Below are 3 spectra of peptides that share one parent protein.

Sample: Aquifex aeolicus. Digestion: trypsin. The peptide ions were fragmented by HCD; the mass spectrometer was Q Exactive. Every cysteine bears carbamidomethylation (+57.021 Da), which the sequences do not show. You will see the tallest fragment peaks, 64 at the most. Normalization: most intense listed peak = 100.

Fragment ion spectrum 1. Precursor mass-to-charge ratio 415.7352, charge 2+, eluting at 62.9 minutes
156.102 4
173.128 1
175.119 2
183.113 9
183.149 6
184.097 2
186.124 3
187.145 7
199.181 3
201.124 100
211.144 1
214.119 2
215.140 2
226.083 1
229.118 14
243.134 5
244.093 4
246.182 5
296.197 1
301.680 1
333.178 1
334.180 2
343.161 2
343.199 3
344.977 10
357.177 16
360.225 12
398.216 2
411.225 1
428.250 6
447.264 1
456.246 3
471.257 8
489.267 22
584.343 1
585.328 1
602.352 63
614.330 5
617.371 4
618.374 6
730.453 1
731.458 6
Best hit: DLLENVK
Match confidence: 0.99
Other candidates: none
Fragment annotation: a2 (201.124); y5 (602.352); y4 (489.267); internal LEN (357.177); b2 (229.118); y3 (360.225); y4-H2O (471.257); y2 (246.182); internal LE (243.134); internal EN (244.093); internal LENV (456.246); internal NV-CO (186.124); y3-NH3 (343.199); internal LE-CO (215.140); internal NV (214.119); internal ENV (343.161); internal EN-H2O (226.083); y5++ (301.680); y5-H2O (584.343); y5-NH3 (585.328)

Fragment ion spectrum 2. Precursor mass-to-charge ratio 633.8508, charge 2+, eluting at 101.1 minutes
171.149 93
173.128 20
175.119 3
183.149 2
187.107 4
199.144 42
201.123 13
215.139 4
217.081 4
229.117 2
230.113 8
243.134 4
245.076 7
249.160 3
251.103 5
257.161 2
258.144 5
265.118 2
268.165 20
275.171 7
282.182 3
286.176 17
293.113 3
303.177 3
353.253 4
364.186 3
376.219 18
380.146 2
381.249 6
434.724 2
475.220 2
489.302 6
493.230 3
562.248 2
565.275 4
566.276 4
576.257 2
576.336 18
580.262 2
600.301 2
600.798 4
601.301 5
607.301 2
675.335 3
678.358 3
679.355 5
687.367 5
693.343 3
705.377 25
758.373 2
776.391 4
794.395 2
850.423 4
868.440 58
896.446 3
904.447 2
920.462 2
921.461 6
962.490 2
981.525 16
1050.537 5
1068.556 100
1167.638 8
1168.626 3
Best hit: VVSLYESLTQK
Match confidence: 0.99
Other candidates: none
Fragment annotation: y9 (1068.556); a2 (171.149); y7 (868.440); b2 (199.144); y6 (705.377); internal SL-CO (173.128); b3-H2O (268.165); y5 (576.336); y3 (376.219); b3 (286.176); y8 (981.525); internal SL (201.123); internal TQ (230.113); y2 (275.171); b4-H2O (381.249); y4 (489.302); y9-H2O (1050.537); y6-H2O (687.367); y2-NH3 (258.144); y7-H2O (850.423); internal LT (215.139); internal VS (187.107); internal ES (217.081); internal YE (293.113); internal SLY (364.186); internal SLYE (493.230); y2-H2O (257.161); internal YES (380.146); y7++ (434.724); internal YE-CO (265.118)
Likely co-fragmented peptide: DEVNQLFDGAR/2 at m/z 632.30, with y1 (175.119); b2 (245.076); y3 (303.177); y5 (565.275); y6 (678.358); y8 (920.462)

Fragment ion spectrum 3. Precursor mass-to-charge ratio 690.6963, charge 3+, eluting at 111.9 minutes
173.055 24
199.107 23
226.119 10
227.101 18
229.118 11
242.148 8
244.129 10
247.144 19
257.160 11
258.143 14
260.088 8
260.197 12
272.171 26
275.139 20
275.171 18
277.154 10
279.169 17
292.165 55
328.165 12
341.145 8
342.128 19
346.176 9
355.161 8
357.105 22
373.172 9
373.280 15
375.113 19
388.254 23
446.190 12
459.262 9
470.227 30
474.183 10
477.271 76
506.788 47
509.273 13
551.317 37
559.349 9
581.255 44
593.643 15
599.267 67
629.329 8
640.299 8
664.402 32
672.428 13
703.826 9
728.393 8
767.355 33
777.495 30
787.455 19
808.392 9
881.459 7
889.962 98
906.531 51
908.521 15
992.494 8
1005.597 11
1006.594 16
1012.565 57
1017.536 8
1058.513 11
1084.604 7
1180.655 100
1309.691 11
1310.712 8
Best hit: YKPEDKEPAPQDLADLLK
Match confidence: 0.99
Other candidates: none
Fragment annotation: y11 (1180.655); y16++ (889.962); internal PEDKE (599.267); y9 (1012.565); b2 (292.165); y9++ (506.788); internal KPED (470.227); b2-NH3 (275.139); y7 (787.455); internal PED (342.128); y3 (373.280); y16+++ (593.643); y6 (672.428); y2 (260.197); y12 (1309.691); b9 (1058.513); internal EDK (373.172); y5 (559.349); internal EDK-H2O (355.161); internal PQD (341.145)
Likely co-fragmented peptide: GDSDVEILYLQK/2 at m/z 690.36, with b2 (173.055); b3 (260.088); y2 (275.171); b4 (375.113); y3 (388.254); b5 (474.183); y4 (551.317); y5 (664.402); y7 (906.531); y8 (1005.597)

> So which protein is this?
Diaminopimelate decarboxylase (lysA, O67262).

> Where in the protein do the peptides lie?
VVSLYESLTQK (222-232), YKPEDKEPAPQDLADLLK (249-266), DLLENVK (267-273).

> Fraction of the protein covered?
36 of the 420 residues, or 9%.